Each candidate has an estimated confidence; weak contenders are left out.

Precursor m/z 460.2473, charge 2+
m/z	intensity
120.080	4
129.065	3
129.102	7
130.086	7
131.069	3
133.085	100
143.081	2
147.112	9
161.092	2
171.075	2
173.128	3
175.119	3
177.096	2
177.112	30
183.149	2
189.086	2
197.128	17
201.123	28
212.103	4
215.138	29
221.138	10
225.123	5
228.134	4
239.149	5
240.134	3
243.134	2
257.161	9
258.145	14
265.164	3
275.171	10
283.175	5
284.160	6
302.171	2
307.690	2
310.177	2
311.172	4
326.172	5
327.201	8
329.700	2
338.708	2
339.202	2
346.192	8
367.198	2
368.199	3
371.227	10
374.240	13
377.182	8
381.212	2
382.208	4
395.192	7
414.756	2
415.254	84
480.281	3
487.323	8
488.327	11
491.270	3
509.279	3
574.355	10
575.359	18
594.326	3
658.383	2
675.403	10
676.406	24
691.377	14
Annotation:
147.112	y1
310.177	y2
381.212	y3
480.281	y4
594.326	y5
691.377	y6
346.192	y6++
326.172	b3
129.102	y1-H2O
130.086	y1-NH3
201.123	a2
Call: DIPNVAYK [0.90]
Mass error: -1.1 ppm
Intensity explained: 14%
Bonds covered: 6 of 7
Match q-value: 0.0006
Precursor neutral mass: 918.480 Da
Order not fixed by the main ion series: D1-I2

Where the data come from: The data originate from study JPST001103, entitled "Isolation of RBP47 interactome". Taxon: Arabidopsis thaliana. Sample details: material: leaf; extract: anti-GFP immunoprecipitate, on-bead tryptic digest. Digested with trypsin. MS instrument: LTQ Orbitrap.